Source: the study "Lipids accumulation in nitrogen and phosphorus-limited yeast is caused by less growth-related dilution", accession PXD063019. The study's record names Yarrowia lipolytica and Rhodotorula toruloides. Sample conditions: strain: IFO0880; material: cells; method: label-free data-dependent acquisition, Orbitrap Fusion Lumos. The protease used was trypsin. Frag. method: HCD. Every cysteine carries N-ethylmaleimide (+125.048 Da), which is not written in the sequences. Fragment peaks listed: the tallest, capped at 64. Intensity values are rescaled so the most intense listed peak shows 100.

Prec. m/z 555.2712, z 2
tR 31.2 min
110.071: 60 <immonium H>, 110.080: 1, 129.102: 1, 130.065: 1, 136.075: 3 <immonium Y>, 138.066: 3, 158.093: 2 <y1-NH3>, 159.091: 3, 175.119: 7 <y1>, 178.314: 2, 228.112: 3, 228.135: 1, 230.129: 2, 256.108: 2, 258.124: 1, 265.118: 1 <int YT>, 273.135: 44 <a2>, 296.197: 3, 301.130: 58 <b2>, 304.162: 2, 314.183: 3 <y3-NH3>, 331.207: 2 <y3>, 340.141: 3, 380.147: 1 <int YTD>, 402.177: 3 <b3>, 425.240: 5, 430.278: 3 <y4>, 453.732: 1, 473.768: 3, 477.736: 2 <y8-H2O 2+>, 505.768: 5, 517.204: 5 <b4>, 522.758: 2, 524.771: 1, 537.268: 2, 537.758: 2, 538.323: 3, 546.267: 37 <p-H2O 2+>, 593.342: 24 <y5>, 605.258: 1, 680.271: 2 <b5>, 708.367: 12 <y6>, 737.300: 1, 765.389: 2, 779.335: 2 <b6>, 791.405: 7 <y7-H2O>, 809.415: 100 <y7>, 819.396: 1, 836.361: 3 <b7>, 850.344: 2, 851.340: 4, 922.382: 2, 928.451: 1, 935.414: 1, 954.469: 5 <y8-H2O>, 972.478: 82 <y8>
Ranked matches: {"HYTDYVGVR": 0.99}
Calculated mass: 1108.5302 Da | Mass error: -2.1 ppm | Explained intensity: 87% | Backbone bonds with an ion: 8 of 8 | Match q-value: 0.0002 | Precursor neutral mass: 1108.528 Da | Order not fixed by the main ion series: none